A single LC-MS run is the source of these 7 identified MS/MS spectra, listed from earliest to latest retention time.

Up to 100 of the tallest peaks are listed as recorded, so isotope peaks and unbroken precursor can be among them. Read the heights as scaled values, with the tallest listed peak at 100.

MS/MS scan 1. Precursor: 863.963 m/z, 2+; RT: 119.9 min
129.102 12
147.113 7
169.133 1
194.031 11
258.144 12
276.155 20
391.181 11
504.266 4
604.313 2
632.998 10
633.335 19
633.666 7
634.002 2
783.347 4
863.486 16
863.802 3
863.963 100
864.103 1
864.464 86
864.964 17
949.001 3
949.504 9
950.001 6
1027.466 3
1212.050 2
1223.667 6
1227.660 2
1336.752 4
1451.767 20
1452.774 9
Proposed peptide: LSAEVEDRPLIIDEK (confidence 90%)
Protein: Membrane fusion protein (MFP) family protein (PP_0166, Q88RG4)
Observed mass: 1725.911 Da
Assigned peaks: 129.102 -> y1-H2O, 147.113 -> y1, 258.144 -> y2-H2O, 276.155 -> y2, 391.181 -> y3, 504.266 -> y4, 863.963 -> precursor++, 864.464 -> precursor++ M+1, 864.964 -> precursor++ M+2, 1223.667 -> b11, 1227.660 -> y10, 1336.752 -> b12, 1451.767 -> b13, 1452.774 -> b13 M+1

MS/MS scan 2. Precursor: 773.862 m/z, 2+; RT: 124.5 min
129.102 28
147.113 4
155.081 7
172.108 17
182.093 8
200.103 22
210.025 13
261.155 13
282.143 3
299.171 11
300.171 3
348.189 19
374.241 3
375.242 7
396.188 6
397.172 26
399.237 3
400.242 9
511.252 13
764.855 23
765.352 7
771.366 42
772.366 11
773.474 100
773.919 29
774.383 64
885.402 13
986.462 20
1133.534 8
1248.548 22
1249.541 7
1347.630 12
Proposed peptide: QAVDFTNPYYSNK (confidence 99%)
Protein: L-arginine ABC transporter-periplasmic binding subunit (artJ, Q88R52)
Observed mass: 1545.709 Da
Assigned peaks: 129.102 -> y1-H2O, 147.113 -> y1, 172.108 -> a2, 182.093 -> b2-H2O, 200.103 -> b2, 261.155 -> y2, 282.143 -> b3-NH3, 299.171 -> b3, 348.189 -> y3, 396.188 -> b4-H2O, 397.172 -> b4-NH3, 511.252 -> y4, 764.855 -> precursor-H2O++, 765.352 -> precursor-H2O++ M+1, 771.366 -> y6, 772.366 -> y6 M+1, 885.402 -> y7, 986.462 -> y8, 1133.534 -> y9, 1248.548 -> y10, 1249.541 -> y10 M+1, 1347.630 -> y11

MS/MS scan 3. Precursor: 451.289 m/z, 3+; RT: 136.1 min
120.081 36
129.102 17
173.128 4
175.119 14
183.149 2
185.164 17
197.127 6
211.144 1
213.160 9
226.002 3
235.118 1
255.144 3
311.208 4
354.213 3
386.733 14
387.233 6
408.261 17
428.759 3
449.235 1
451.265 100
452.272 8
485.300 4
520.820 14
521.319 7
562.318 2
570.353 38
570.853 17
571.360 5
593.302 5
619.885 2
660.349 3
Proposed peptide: IVVALGGNALLRR (confidence 99%)
Protein: Carbamate kinase (arcC, Q88P54)
Observed mass: 1350.845 Da
Assigned peaks: 175.119 -> y1, 185.164 -> a2, 213.160 -> b2, 428.759 -> y8++, 485.300 -> y9++, 520.820 -> y10++, 521.319 -> y10++ M+1, 570.353 -> y11++, 570.853 -> y11++ M+1, 571.360 -> y11++ M+2, 619.885 -> y12++

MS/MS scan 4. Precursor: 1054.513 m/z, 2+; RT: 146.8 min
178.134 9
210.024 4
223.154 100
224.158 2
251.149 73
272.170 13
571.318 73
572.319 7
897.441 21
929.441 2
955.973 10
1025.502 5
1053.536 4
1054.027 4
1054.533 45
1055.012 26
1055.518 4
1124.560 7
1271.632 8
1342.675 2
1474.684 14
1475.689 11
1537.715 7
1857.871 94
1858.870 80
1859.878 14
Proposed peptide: HIPDMTAAFVQPNDPAVER (confidence 90%)
Protein: DNA helicase-related protein (PP_3691, Q88GN0)
Observed mass: 2107.011 Da
Assigned peaks: 223.154 -> a2, 224.158 -> a2 M+1, 251.149 -> b2, 571.318 -> y5, 572.319 -> y5 M+1, 897.441 -> y8, 929.441 -> y17++, 1025.502 -> y9, 1124.560 -> y10, 1271.632 -> y11, 1342.675 -> y12, 1537.715 -> b14, 1857.871 -> y17, 1858.870 -> y17 M+1, 1859.878 -> y17 M+2

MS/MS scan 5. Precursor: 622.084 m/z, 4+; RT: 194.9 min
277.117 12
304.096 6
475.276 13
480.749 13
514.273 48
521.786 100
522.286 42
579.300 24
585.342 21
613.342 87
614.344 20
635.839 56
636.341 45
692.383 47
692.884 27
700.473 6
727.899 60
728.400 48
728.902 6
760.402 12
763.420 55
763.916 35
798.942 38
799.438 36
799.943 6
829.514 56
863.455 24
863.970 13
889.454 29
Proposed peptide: RTGAQVFEAAAIIDLPELDGSRR (confidence 99%)
Protein: Adenine phosphoribosyltransferase (apt, Q88F33)
Observed mass: 2484.307 Da
Assigned peaks: 277.117 -> int FE, 475.276 -> y4, 480.749 -> b9++, 514.273 -> b5, 521.786 -> y9++, 522.286 -> y9++ M+1, 579.300 -> y10++, 585.342 -> a6, 613.342 -> b6, 614.344 -> b6 M+1, 635.839 -> y11++, 636.341 -> y11++ M+1, 692.383 -> y12++, 692.884 -> y12++ M+1, 727.899 -> y13++, 728.400 -> y13++ M+1, 728.902 -> y13++ M+2, 760.402 -> b7, 763.420 -> y14++, 763.916 -> y14++ M+1, 798.942 -> y15++, 799.438 -> y15++ M+1, 799.943 -> y15++ M+2, 863.455 -> y16++, 889.454 -> b8

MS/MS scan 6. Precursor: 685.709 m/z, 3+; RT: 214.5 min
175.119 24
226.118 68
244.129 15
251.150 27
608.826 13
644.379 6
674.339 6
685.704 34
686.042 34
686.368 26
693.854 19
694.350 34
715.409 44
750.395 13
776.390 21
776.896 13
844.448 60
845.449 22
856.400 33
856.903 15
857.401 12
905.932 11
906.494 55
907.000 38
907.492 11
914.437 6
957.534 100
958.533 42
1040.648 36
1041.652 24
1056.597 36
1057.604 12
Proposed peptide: DKAEDVVNKVLEAENLLR (confidence 90%)
Protein: Signal transduction protein (PP_5311, Q88C72)
Observed mass: 2054.105 Da
Assigned peaks: 175.119 -> y1, 226.118 -> b2-H2O, 244.129 -> b2, 685.704 -> precursor+++, 686.042 -> precursor+++ M+1, 715.409 -> y6, 844.448 -> y7, 845.449 -> y7 M+1, 906.494 -> y16++, 907.000 -> y16++ M+1, 957.534 -> y8, 958.533 -> y8 M+1, 1056.597 -> y9, 1057.604 -> y9 M+1

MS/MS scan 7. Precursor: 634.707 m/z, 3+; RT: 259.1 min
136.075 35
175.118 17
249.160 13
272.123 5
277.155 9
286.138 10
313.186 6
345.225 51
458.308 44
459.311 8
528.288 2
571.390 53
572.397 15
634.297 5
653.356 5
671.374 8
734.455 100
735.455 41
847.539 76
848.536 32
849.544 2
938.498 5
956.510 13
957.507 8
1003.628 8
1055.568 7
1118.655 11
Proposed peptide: QAISTLGLDGVLYLLGLR (confidence 99%)
Protein: Phosphoserine phosphatase (serB, Q88DB8)
Observed mass: 1901.099 Da
Assigned peaks: 136.075 -> Imm-Y, 175.118 -> y1, 249.160 -> int LY-CO, 272.123 -> int DGV, 277.155 -> int LY, 286.138 -> int GLD, 313.186 -> b3, 345.225 -> y3, 458.308 -> y4, 459.311 -> y4 M+1, 571.390 -> y5, 572.397 -> y5 M+1, 653.356 -> b7-H2O, 671.374 -> b7, 734.455 -> y6, 735.455 -> y6 M+1, 847.539 -> y7, 848.536 -> y7 M+1, 849.544 -> y7 M+2, 938.498 -> b10-H2O, 956.510 -> b10, 957.507 -> b10 M+1, 1003.628 -> y9, 1055.568 -> b11, 1118.655 -> y10

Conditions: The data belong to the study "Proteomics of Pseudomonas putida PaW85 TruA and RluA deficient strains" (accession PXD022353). Sample from Pseudomonas putida KT2440. The sample: strain: PaW85 (KT2440 isogenic); material: whole cells; genotype: wild type; medium: M9 glucose + casamino acids; time: mid-log phase. Cleaved with trypsin. Instrument of acquisition: LTQ Orbitrap XL.